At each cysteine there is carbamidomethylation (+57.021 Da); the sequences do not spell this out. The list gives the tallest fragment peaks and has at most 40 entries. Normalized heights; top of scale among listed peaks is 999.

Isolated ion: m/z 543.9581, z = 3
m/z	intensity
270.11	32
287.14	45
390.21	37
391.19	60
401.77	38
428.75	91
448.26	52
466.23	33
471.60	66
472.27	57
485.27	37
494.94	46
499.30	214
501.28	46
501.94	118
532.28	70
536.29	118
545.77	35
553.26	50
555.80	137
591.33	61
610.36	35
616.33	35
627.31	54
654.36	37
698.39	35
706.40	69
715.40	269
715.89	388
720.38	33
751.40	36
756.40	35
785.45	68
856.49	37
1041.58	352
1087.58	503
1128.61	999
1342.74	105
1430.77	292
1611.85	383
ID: EASK(hib)SGQASAKPNLR (high, 90%)
Elemental formula: C67H116N22O25
Calculated mass: 1628.8482 Da
Error: +2.6 ppm
Bonds covered: 7 of 14
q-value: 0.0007
Protein: Peroxisomal bifunctional enzyme (Ehhadh, Q9DBM2)
Position in protein: 345-359
Species: Mus musculus
Precursor neutral mass: 1628.852 Da
Interpreted peaks:
m/z 270.11: b3-H2O
m/z 428.75: y8²⁺
m/z 499.30: y4
m/z 555.80: y11-H2O²⁺
m/z 610.36: y5-NH3
m/z 706.40: y13-H2O²⁺
m/z 715.40: y13²⁺
m/z 785.45: y7
m/z 856.49: y8
m/z 1041.58: y10
m/z 1128.61: y11
m/z 1342.74: y12

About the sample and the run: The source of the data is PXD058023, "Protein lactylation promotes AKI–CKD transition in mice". Taxon: Mus musculus. The sample: material: kidney. The protease used was trypsin. Instrument for these spectra: timsTOF Pro. Fragments with a clear isotope pattern were recalculated as singly charged ions.